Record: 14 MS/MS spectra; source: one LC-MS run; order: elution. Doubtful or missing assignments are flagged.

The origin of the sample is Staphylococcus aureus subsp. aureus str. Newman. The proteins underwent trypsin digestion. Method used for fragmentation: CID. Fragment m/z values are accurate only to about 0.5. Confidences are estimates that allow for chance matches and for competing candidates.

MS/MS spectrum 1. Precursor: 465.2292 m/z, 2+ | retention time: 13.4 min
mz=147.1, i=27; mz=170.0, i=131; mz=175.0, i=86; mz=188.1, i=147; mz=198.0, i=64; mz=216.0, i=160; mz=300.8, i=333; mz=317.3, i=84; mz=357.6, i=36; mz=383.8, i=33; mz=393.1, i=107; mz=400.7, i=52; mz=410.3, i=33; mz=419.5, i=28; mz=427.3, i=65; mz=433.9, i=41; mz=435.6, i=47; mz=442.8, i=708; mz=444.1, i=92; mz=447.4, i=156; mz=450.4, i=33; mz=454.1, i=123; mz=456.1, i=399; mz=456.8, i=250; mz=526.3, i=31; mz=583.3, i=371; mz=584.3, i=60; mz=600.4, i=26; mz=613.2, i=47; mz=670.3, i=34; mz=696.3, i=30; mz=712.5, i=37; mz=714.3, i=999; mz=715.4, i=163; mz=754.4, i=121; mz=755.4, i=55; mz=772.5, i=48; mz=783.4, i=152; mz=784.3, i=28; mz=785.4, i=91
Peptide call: (+57.02)-SAMEHGLK
Est. probability: 0.70
Ions assigned:
- 714.3: y6
- 456.1: precursor-H2O²⁺
- 583.3: y5
- 715.4: y6 iso1
- 216.0: b2
- 783.4: b7
- 188.1: a2
- 785.4: y7
- 317.3: y3
- 198.0: b2-H2O
- 584.3: y5 iso1
- 613.2: b5
- 670.3: b6
- 696.3: y6-H2O
- 784.3: b7 iso1
- 147.1: y1

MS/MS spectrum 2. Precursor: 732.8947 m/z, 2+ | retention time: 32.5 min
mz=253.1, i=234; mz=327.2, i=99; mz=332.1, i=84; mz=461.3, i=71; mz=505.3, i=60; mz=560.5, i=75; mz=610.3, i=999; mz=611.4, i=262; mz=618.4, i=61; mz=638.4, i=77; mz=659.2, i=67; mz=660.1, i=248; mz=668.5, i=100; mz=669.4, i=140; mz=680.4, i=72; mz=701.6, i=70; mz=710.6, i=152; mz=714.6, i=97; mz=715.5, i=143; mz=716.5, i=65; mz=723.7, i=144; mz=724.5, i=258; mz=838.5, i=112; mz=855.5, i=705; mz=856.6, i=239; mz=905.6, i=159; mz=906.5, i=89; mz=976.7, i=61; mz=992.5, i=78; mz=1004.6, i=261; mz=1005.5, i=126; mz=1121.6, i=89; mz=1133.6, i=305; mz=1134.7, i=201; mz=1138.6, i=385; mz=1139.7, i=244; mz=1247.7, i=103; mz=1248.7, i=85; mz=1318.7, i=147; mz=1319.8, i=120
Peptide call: (+57.02)-LRPGEPPTVENAK
Est. probability: 0.70
Ions assigned:
- 610.3: b5
- 855.5: y8
- 1138.6: y11
- 1133.6: b10
- 611.4: b5 iso1
- 1004.6: b9
- 660.1: b12²⁺
- 1139.7: y11 iso1
- 856.6: y8 iso1
- 1134.7: b10 iso1
- 905.6: b8
- 1318.7: b12
- 723.7: precursor-H2O²⁺
- 1005.5: b9 iso1
- 1319.8: b12 iso1
- 838.5: y8-NH3
- 1247.7: b11
- 327.2: b2
- 906.5: b8 iso1
- 1121.6: y11-NH3
- 1248.7: b11 iso1
- 332.1: y3
- 560.5: y5
- 461.3: y4
- 976.7: a9

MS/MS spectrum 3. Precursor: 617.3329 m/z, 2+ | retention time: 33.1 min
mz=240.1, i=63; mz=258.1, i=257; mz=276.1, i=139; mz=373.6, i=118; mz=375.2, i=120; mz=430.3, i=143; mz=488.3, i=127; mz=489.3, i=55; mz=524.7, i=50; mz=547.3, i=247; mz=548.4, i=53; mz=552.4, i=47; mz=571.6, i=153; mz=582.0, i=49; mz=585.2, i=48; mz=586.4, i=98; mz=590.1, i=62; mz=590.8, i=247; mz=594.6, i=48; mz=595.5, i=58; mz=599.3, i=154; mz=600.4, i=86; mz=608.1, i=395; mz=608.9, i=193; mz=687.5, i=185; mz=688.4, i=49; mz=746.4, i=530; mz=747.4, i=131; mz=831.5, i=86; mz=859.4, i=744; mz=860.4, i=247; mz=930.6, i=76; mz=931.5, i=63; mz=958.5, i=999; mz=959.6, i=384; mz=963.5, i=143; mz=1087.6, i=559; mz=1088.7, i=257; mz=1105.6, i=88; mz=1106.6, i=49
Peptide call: (+57.02)-GRFEAQLVEK
Est. probability: 0.65
Ions assigned:
- 958.5: b8
- 859.4: b7
- 1087.6: b9
- 746.4: b6
- 608.1: precursor-H2O²⁺
- 959.6: b8 iso1
- 1088.7: b9 iso1
- 258.1: y2-H2O
- 547.3: b4
- 860.4: b7 iso1
- 687.5: y6
- 599.3: y5-NH3
- 430.3: b7²⁺
- 963.5: y8
- 276.1: y2
- 747.4: b6 iso1
- 488.3: y4
- 375.2: y3
- 831.5: a7
- 930.6: a8
- 489.3: y4 iso1
- 548.4: b4 iso1
- 688.4: y6 iso1

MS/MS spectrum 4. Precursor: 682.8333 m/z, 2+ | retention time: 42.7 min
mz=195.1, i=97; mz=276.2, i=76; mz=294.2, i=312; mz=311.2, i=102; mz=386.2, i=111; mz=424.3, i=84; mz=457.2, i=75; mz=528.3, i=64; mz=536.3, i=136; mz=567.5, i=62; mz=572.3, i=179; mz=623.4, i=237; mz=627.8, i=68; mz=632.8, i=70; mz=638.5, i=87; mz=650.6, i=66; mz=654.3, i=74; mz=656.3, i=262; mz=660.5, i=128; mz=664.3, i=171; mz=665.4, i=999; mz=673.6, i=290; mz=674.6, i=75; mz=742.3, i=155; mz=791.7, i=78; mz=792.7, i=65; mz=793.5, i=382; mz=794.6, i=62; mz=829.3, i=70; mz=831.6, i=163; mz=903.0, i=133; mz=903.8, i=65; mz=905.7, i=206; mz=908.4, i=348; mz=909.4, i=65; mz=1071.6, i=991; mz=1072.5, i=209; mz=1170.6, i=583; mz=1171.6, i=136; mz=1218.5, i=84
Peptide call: GHVYN(+0.98)GISGGQFK
Est. probability: 0.99
Molecular formula: C61H89N17O19 | Intensity explained: 59%
Ions assigned:
- 1071.6: y10
- 1170.6: y11
- 793.5: y8
- 908.4: y9
- 294.2: y2 or b3
- 673.6: precursor-H2O²⁺
- 623.4: y6
- 1072.5: y10 iso1
- 572.3: b5
- 742.3: b7
- 536.3: y5
- 1171.6: y11 iso1
- 195.1: b2
- 1218.5: b12
- 457.2: b4
- 654.3: y12²⁺
- 829.3: b8
- 909.4: y9 iso1
- 794.6: y8 iso1

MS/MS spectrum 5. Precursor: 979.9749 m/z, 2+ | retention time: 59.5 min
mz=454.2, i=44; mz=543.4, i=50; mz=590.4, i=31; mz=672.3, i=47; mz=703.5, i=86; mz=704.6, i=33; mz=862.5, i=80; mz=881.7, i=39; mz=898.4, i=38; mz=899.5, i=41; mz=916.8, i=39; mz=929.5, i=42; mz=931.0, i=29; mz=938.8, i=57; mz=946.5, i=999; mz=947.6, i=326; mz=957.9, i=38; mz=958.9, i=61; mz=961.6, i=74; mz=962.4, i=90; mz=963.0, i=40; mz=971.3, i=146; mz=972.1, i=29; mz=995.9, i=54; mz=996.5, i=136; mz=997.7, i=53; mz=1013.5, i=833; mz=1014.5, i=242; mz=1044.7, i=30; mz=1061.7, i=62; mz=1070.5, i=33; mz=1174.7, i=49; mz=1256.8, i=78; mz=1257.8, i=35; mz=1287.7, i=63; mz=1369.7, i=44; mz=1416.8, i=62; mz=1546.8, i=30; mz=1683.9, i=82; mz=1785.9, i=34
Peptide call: RQEEELLN(+0.98)GGEIGQETR
Est. probability: 0.99
Molecular formula: C79H131N25O33 | Intensity explained: 82%
Ions assigned:
- 946.5: y9
- 1013.5: b8
- 947.6: y9 iso1
- 1014.5: b8 iso1
- 971.3: precursor-H2O²⁺
- 996.5: b8-NH3
- 703.5: y6
- 1683.9: b15
- 1256.8: b11
- 1287.7: y12
- 1061.7: y10
- 1416.8: y13
- 997.7: b8-NH3 iso1
- 543.4: b4
- 1174.7: y11
- 672.3: b5
- 1369.7: b12
- 929.5: y9-NH3
- 898.4: b7
- 1257.8: b11 iso1
- 1785.9: y16-NH3
- 704.6: y6 iso1
- 1070.5: b9
- 590.4: y5

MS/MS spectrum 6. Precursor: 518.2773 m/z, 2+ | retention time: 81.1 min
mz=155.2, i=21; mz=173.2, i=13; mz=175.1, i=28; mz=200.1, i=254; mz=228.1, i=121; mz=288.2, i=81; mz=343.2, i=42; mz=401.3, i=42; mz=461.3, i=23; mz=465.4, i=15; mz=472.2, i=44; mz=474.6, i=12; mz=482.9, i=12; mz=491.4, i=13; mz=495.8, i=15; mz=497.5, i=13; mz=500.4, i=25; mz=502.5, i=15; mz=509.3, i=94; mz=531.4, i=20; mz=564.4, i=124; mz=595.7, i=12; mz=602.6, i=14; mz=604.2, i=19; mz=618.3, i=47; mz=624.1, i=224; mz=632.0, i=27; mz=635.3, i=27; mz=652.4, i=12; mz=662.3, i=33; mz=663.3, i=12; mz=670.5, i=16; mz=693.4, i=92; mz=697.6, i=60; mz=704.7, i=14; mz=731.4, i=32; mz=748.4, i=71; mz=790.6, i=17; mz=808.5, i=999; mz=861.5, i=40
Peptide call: (+57.02)-GIDEYLIR
Est. probability: 0.80
Ions assigned:
- 808.5: y6
- 200.1: a2
- 564.4: y4
- 228.1: b2
- 509.3: precursor-H2O²⁺
- 693.4: y5
- 288.2: y2
- 748.4: b6
- 618.3: b5-NH3
- 472.2: b4
- 401.3: y3
- 343.2: b3
- 861.5: b7
- 175.1: y1
- 635.3: b5
- 461.3: y7²⁺

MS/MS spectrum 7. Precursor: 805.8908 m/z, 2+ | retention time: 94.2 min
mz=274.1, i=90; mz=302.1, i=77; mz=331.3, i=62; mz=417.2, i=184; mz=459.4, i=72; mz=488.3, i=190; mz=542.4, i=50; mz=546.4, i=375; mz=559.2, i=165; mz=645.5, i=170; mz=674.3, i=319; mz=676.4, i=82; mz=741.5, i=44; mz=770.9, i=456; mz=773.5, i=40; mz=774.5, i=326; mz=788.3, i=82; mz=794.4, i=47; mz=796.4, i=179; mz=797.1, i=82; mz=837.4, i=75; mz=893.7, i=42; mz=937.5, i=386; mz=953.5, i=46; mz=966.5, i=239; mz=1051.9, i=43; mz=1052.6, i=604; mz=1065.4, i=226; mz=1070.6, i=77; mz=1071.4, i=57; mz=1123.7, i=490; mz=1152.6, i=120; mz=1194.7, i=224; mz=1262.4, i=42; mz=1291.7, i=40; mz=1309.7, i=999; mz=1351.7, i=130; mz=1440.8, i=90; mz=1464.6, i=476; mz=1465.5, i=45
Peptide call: (+57.02)-IMDAADYEVSQAIK
Est. probability: 0.85
Molecular formula: C69H111N17O25S | Intensity explained: 84%
Ions assigned:
- 1309.7: y12
- 1052.6: y9
- 1123.7: y10
- 1464.6: b13
- 937.5: y8
- 546.4: y5
- 774.5: y7
- 674.3: b6
- 966.5: b8
- 1065.4: b9
- 1194.7: y11
- 488.3: b4
- 417.2: b3
- 645.5: y6
- 559.2: b5
- 1351.7: b12
- 1152.6: b10
- 274.1: a2
- 1440.8: y13
- 797.1: precursor-H2O²⁺
- 302.1: b2
- 837.4: b7
- 459.4: y4
- 331.3: y3
- 542.4: b5-NH3
- 1465.5: b13 iso1
- 1291.7: y12-H2O

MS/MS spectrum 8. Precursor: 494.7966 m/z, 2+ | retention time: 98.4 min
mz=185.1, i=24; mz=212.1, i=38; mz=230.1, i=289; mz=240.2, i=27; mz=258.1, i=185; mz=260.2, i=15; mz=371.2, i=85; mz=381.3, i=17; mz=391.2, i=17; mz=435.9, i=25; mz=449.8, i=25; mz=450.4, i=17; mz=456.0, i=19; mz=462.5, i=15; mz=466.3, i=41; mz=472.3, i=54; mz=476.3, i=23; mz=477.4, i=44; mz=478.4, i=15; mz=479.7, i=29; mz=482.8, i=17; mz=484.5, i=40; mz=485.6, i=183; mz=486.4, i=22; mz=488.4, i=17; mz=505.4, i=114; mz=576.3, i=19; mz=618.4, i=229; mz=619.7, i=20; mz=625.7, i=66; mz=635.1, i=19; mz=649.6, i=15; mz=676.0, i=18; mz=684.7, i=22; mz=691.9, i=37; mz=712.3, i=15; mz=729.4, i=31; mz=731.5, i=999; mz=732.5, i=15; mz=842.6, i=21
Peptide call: (+57.02)-SILINMIK
Est. probability: 0.60
Ions assigned:
- 731.5: y6
- 230.1: a2
- 618.4: y5
- 258.1: b2
- 485.6: precursor-H2O²⁺
- 505.4: y4
- 371.2: b3
- 466.3: b4-H2O
- 484.5: b4
- 729.4: b6
- 240.2: b2-H2O
- 842.6: b7
- 732.5: y6 iso1

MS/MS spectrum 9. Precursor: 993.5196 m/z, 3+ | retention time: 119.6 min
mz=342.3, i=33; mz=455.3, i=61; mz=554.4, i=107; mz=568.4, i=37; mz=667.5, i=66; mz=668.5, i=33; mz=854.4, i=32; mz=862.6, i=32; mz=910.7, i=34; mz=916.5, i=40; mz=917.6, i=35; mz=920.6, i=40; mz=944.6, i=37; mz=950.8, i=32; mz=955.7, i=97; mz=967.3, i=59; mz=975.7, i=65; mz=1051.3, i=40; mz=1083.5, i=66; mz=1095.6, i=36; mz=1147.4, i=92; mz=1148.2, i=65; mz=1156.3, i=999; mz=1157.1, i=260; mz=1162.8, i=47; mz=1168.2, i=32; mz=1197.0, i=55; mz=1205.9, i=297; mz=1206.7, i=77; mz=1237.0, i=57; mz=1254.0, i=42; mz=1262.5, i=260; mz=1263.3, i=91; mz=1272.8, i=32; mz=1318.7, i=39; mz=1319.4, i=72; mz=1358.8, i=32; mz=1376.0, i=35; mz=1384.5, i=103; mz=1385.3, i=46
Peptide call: IPMLLVPLGLDQSRGDQIDNANHFADK as its M+1 isotope
Est. probability: 0.85
Molecular formula: C130H209N37O41S | Intensity explained: 61%
Ions assigned:
- 1156.3: y21²⁺
- 1205.9: y22²⁺
- 1262.5: y23²⁺
- 1384.5: y25²⁺
- 955.7: y26³⁺
- 1147.4: y21-H2O²⁺ or y21-NH3²⁺
- 667.5: b6
- 455.3: b4
- 1162.8: b11
- 1051.3: y19²⁺
- 916.5: y8
- 1318.7: y24²⁺
- 568.4: b5
- 342.3: b3
- 668.5: b6 iso1
- 1358.8: b25²⁺

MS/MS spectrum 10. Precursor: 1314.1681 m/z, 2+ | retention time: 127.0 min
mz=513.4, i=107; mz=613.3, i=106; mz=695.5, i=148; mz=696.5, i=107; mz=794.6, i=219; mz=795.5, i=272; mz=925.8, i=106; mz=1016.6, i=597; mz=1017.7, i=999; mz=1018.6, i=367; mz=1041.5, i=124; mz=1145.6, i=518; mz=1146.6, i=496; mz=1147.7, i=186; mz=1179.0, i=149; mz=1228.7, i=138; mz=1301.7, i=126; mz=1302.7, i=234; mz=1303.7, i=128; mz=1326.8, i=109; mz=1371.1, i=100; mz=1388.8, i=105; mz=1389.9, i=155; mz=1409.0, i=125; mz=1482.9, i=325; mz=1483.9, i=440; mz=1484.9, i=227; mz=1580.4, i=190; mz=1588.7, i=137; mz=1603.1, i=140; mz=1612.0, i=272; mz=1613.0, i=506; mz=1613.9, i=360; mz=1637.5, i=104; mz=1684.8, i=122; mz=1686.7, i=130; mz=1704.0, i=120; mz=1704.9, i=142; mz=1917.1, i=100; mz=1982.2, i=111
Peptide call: (+57.02)-VLDGAVTVLDAQSGVEPQTETVWR
Est. probability: 0.40
Ions assigned:
- 1016.6: y8
- 1145.6: y9
- 1482.9: b15
- 795.5: b8-NH3
- 1612.0: b16
- 794.6: b8-H2O or y14²⁺
- 695.5: b7-H2O
- 1301.7: y11
- 1684.8: y15-H2O
- 1326.8: b13
- 513.4: b5
- 925.8: b9
- 1388.8: y12

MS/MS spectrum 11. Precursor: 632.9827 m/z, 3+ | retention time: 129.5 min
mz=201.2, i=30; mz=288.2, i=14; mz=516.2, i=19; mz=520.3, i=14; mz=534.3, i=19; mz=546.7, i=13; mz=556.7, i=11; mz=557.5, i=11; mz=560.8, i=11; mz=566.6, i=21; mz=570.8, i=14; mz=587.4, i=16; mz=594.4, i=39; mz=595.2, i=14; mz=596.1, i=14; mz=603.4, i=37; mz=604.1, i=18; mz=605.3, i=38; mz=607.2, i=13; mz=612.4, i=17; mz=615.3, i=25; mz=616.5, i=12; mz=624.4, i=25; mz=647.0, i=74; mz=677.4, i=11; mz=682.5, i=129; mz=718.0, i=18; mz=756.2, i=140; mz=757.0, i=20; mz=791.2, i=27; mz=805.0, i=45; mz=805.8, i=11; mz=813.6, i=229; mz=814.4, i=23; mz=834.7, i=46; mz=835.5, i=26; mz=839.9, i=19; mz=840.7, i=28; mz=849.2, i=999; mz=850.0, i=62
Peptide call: SLADFASLC(+57.02)FH(+57.02)VPFTK
Est. probability: 0.35
Ions assigned:
- 849.2: y14²⁺
- 813.6: y13²⁺
- 756.2: y12²⁺
- 682.5: y11²⁺
- 647.0: y10²⁺
- 594.4: y9-H2O²⁺
- 605.3: b6
- 603.4: y9²⁺
- 201.2: b2
- 566.6: y14³⁺

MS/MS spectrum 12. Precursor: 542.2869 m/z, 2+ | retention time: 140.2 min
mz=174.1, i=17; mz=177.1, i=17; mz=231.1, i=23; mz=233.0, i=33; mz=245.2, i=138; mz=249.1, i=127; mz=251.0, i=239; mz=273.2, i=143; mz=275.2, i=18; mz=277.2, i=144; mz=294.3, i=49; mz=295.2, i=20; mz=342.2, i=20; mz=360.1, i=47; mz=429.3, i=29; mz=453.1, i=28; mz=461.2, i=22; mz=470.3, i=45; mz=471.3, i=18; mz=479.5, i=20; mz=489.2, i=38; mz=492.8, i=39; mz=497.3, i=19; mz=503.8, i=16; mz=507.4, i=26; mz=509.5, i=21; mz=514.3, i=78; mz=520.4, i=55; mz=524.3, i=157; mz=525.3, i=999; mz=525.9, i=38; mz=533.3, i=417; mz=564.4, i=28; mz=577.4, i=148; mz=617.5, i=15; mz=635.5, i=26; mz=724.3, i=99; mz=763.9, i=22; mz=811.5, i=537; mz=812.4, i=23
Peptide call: (+26.02)-VFSFGPTFR
Est. probability: 0.75
Ions assigned:
- 811.5: y7
- 533.3: precursor-H2O²⁺
- 577.4: y5
- 273.2: b2
- 245.2: a2
- 724.3: y6
- 520.4: y4
- 360.1: b3
- 564.4: b5
- 507.4: b4
- 812.4: y7 iso1
- 342.2: b3-H2O

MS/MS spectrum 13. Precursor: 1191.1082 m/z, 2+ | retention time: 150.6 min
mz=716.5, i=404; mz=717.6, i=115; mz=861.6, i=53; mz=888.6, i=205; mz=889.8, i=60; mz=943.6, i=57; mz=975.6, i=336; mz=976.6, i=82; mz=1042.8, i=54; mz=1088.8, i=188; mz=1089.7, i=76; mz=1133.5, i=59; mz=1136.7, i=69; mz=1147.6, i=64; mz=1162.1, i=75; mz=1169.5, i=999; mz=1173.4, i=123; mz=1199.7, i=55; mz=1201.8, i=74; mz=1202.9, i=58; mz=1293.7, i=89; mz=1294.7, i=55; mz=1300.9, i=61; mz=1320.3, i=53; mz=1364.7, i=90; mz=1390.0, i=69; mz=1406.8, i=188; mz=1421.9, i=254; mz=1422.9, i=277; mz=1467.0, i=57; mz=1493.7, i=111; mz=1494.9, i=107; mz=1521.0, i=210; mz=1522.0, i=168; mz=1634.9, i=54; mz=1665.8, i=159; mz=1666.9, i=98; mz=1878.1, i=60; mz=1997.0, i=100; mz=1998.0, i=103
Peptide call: GYNAVN(+0.98)QIVGYLLSGDPAYIPR
Est. probability: 0.35
Other possibilities: GYN(+0.98)AVNQIVGYLLSGDPAYIPR (prob. 0.30); GYNAVNQ(+0.98)IVGYLLSGDPAYIPR (prob. 0.15)
Too few site-determining ions to place the modification firmly.
Ions assigned for the first candidate:
- 716.5: y6
- 975.6: y9
- 1422.9: y13 iso1
- 1421.9: y13
- 1521.0: y14
- 888.6: y8
- 1406.8: b13
- 1088.8: y10
- 1522.0: y14 iso1
- 1665.8: b16
- 717.6: y6 iso1
- 1493.7: b14
- 1998.0: b19 iso1
- 1997.0: b19
- 1666.9: b16 iso1
- 1364.7: y12
- 1293.7: b12
- 976.6: y9 iso1
- 1089.7: y10 iso1
- 1201.8: y11
- 1202.9: y11 iso1
- 943.6: b9-NH3
- 1294.7: b12 iso1
- 861.6: b8

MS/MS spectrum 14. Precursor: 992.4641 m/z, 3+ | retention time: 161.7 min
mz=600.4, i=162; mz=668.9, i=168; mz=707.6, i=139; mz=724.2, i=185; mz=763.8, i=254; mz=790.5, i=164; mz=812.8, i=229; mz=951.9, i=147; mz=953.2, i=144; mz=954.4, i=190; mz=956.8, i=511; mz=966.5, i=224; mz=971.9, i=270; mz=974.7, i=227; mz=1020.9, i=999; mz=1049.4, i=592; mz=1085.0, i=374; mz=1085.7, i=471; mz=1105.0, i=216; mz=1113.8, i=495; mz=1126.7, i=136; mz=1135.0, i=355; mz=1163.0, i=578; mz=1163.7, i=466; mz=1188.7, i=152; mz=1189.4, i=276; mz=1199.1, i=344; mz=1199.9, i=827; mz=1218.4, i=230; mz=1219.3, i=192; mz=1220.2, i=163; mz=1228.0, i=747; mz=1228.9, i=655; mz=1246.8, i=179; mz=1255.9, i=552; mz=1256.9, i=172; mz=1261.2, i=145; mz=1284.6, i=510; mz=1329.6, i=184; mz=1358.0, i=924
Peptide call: no confident match